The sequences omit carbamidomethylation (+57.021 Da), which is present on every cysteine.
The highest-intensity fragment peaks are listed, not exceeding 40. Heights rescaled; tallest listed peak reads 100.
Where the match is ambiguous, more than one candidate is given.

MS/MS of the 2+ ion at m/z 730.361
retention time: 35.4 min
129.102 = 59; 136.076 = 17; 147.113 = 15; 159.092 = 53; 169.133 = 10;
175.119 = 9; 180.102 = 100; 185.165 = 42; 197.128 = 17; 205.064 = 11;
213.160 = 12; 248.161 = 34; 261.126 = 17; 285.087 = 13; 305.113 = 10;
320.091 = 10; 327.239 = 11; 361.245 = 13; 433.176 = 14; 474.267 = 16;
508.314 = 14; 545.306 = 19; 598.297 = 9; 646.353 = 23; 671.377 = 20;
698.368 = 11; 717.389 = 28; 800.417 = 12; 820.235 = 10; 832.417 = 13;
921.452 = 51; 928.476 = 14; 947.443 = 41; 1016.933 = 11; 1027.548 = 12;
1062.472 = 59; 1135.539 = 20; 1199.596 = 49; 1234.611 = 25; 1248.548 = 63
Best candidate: LM[Oxidation]GDVQEYFITK
Conf.: 99%
Competing matches: n/a
Matched intensity: 32%; Protein match: Fused isobutyryl-CoA mutase (icmF, A5FHG1); Protein positions: 808-819; Observed mass: 1458.707 Da
Labelled peaks:
| m/z | ion |
|---|---|
| 129.102 | y1-H2O |
| 1199.596 | y10 |
| 248.161 | y2 |
| 671.377 | y5 |
| 197.128 | b2-CH4SO |
| 136.076 | Imm-Y |
| 261.126 | b2 |
| 147.113 | y1 |
| 508.314 | y4 |
| 433.176 | b4 |
| 928.476 | y7 |
| 361.245 | y3 |
| 800.417 | y6 |
| 1027.548 | y8 |
| 320.091 | M[Oxidation]GD internal |
Likely also present: LVWDDDATAGIER/2 at m/z 730.85, with y1 175.119, b2 213.160, y4 474.267, y5 545.306, y6 646.353, y7 717.389, y8 832.417, y9 947.443, y10 1062.472, y11 1248.548

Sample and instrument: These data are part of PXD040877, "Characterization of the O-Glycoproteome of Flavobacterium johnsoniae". The material is from Flavobacterium johnsoniae UW101. Experimental condition: strain: UW101; extract: SDS-PAGE gel bands, trypsin digest. Digestion enzyme: trypsin. The measurements were made on Orbitrap Fusion Lumos.